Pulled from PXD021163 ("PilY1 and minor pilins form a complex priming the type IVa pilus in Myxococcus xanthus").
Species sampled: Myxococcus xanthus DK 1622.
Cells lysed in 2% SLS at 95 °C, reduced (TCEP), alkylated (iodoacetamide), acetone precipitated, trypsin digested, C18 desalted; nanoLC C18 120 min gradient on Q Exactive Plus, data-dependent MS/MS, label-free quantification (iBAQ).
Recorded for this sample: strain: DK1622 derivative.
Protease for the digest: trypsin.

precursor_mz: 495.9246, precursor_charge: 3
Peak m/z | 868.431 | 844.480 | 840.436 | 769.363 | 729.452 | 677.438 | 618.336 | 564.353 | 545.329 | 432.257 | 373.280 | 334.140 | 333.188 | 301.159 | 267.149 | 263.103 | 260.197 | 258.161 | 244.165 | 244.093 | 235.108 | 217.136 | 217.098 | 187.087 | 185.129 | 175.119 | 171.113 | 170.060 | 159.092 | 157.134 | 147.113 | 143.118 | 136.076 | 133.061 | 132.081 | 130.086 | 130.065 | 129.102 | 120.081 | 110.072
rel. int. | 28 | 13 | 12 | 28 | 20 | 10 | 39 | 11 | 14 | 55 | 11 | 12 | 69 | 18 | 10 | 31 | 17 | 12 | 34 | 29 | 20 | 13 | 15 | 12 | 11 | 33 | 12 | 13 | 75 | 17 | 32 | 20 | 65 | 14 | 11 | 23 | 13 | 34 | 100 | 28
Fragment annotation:
110.072  imm H
120.081  imm F
157.134  a2
159.092  imm W
175.119  y1
185.129  b2
244.093  int(GAD)
301.159  y5-NH3++
333.188  y3
432.257  y4
618.336  y5
769.363  b8
840.436  a9
868.431  b9
Proposed peptide: ALFHGADGVWVGTR (0.90)
Calculated monoisotopic mass: 1484.7524 Da
Matched intensity: 52%
Bond coverage: 6 of 13
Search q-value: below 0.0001
Protein: Oxidoreductase, 2-nitropropane dioxygenase family (MXAN_0483, Q1DF20)
Taxon: Myxococcus xanthus
Neutral mass: 1484.752 Da
Order not shown by the fragments: A1-L2, F3-G8, G12-T13